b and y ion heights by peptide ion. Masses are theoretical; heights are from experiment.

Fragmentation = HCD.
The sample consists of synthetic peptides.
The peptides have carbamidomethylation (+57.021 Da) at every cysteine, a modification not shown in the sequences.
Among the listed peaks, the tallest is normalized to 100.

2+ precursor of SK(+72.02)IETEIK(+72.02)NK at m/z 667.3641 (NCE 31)
  147.113 -- 4.2 = y_1
  261.156 -- 15.9 = y_2
  288.155 -- 100.0 = b_2
  352.203 -- 0.2 = y_5++
  401.239 -- 20.7 = b_3
  437.232 -- 0.1 = b_7++
  461.272 -- 24.5 = y_3
  467.248 -- 0.5 = y_7++
  530.282 -- 4.6 = b_4
  574.356 -- 12.3 = y_4
  623.848 -- 1.6 = y_9++
  703.398 -- 8.2 = y_5
  760.372 -- 3.3 = b_6
  804.446 -- 23.8 = y_6
  873.456 -- 1.0 = b_7
  933.489 -- 42.7 = y_7
  1046.573 -- 46.9 = y_8
  1073.573 -- 0.2 = b_8

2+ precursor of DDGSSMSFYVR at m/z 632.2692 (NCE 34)
  175.119 -- 37.2 = y_1
  231.061 -- 61.7 = b_2
  274.187 -- 12.3 = y_2
  288.083 -- 27.5 = b_3
  375.115 -- 4.7 = b_4
  437.251 -- 22.6 = y_3
  462.147 -- 0.7 = b_5
  517.242 -- 1.3 = y_9++
  584.319 -- 30.5 = y_4
  671.351 -- 100.0 = y_5
  802.392 -- 57.9 = y_6
  889.424 -- 95.6 = y_7
  976.456 -- 26.5 = y_8
  1033.477 -- 46.4 = y_9

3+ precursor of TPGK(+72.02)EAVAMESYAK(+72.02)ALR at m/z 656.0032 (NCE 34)
  175.119 -- 97.8 = y_1
  199.108 -- 9.0 = b_2
  288.203 -- 26.1 = y_2
  359.240 -- 34.1 = y_3
  378.200 -- 8.8 = b_7++
  456.245 -- 13.3 = b_4
  559.356 -- 26.3 = y_4
  630.393 -- 62.4 = y_5
  655.842 -- 11.4 = y_11++
  656.325 -- 100.0 = b_6
  755.393 -- 35.2 = b_7
  793.457 -- 39.6 = y_6
  826.430 -- 30.9 = b_8
  880.489 -- 65.1 = y_7
  957.471 -- 14.5 = b_9
  1009.531 -- 32.9 = y_8
  1140.572 -- 11.8 = y_9

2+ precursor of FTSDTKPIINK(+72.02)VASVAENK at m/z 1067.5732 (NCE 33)
  147.113 -- 10.9 = y_1
  249.123 -- 28.7 = b_2
  261.156 -- 26.2 = y_2
  451.182 -- 13.8 = b_4
  461.235 -- 25.6 = y_4
  552.230 -- 22.3 = b_5
  647.336 -- 21.8 = y_6
  659.356 -- 16.0 = b_11++
  718.373 -- 28.0 = y_7
  1003.546 -- 13.2 = b_9
  1131.600 -- 24.8 = y_10
  1244.684 -- 13.8 = y_11
  1454.821 -- 100.0 = y_13

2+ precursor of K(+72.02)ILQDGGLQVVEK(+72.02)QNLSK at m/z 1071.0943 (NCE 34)
  147.113 -- 15.8 = y_1
  234.145 -- 23.4 = y_2
  314.207 -- 100.0 = b_2
  347.229 -- 12.5 = y_3
  427.292 -- 43.5 = b_3
  461.272 -- 35.6 = y_4
  555.350 -- 11.9 = b_4
  589.330 -- 36.8 = y_5
  670.377 -- 10.2 = b_5
  727.398 -- 2.4 = b_6
  784.420 -- 17.3 = b_7
  789.446 -- 47.0 = y_6
  897.504 -- 9.3 = b_8
  918.489 -- 69.4 = y_7
  1017.557 -- 72.4 = y_8
  1025.563 -- 7.7 = b_9
  1116.626 -- 43.1 = y_9
  1124.631 -- 7.8 = b_10
  1244.684 -- 38.6 = y_10
  1357.769 -- 11.3 = y_11
  1414.790 -- 18.6 = y_12
  1471.812 -- 45.3 = y_13
  1586.838 -- 45.8 = y_14
  1714.897 -- 12.2 = y_15
  1827.981 -- 18.1 = y_16

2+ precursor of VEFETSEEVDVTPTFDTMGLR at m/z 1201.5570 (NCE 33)
  175.119 -- 16.2 = y_1
  229.118 -- 37.1 = b_2
  288.203 -- 2.3 = y_2
  345.224 -- 7.2 = y_3
  376.187 -- 10.2 = b_3
  476.265 -- 3.8 = y_4
  505.229 -- 7.6 = b_4
  577.313 -- 50.7 = y_5
  606.277 -- 4.0 = b_5
  692.340 -- 11.6 = y_6
  693.309 -- 1.7 = b_6
  822.352 -- 6.9 = b_7
  839.408 -- 6.2 = y_7
  940.456 -- 3.3 = y_8
  951.394 -- 7.5 = b_8
  1037.508 -- 100.0 = y_9
  1138.556 -- 65.7 = y_10
  1165.490 -- 2.0 = b_10
  1237.625 -- 34.7 = y_11
  1352.651 -- 58.9 = y_12
  1451.720 -- 34.0 = y_13
  1580.762 -- 21.7 = y_14
  1709.805 -- 8.0 = y_15
  1710.775 -- 7.2 = b_15
  1796.837 -- 10.5 = y_16
  1897.885 -- 6.3 = y_17

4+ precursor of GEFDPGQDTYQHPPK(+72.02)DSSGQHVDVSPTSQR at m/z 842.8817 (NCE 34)
  175.119 -- 6.4 = y_1
  187.071 -- 37.0 = b_2
  334.140 -- 7.3 = b_3
  449.167 -- 9.9 = b_4
  546.219 -- 3.7 = b_5
  563.286 -- 13.6 = y_10++
  588.310 -- 16.7 = y_5
  665.324 -- 21.5 = y_18+++
  675.342 -- 23.0 = y_6
  699.342 -- 5.0 = y_13++
  711.010 -- 8.2 = y_19+++
  742.858 -- 13.8 = y_14++
  774.410 -- 25.1 = y_7
  800.372 -- 6.1 = y_15++
  808.051 -- 2.6 = y_21+++
  841.733 -- 5.8 = y_22+++
  880.076 -- 9.2 = y_23+++
  889.437 -- 62.3 = y_8
  900.430 -- 7.3 = y_16++
  941.769 -- 17.8 = y_25+++
  948.956 -- 22.2 = y_17++
  974.120 -- 35.0 = y_26+++
  988.506 -- 34.8 = y_9
  997.482 -- 100.0 = y_18++
  1065.469 -- 2.9 = b_29+++
  1066.012 -- 6.3 = y_19++
  1125.565 -- 11.2 = y_10
  1211.573 -- 3.3 = y_21++
  1319.610 -- 4.8 = y_23++
  1484.709 -- 3.9 = y_14

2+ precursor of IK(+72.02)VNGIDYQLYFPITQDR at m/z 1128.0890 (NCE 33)
  175.119 -- 100.0 = y_1
  314.207 -- 45.5 = b_2
  413.276 -- 9.7 = b_3
  418.204 -- 4.9 = y_3
  519.252 -- 12.4 = y_4
  584.340 -- 7.0 = b_5
  729.389 -- 43.1 = y_6
  876.457 -- 15.5 = y_7
  1039.521 -- 5.4 = y_8
  1152.605 -- 5.2 = y_9
  1280.663 -- 5.9 = y_10

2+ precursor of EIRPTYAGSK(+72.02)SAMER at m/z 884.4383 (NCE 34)
  175.119 -- 49.8 = y_1
  399.235 -- 38.9 = b_3
  685.324 -- 7.4 = y_12++
  763.375 -- 9.9 = y_13++
  819.917 -- 100.0 = y_14++
  831.436 -- 6.9 = b_7
  937.441 -- 13.4 = y_8
  975.489 -- 8.1 = b_9
  1008.478 -- 20.5 = y_9
  1171.541 -- 8.6 = y_10
  1175.605 -- 8.7 = b_10
  1272.589 -- 10.4 = y_11
  1369.642 -- 73.9 = y_12
  1593.758 -- 12.9 = b_14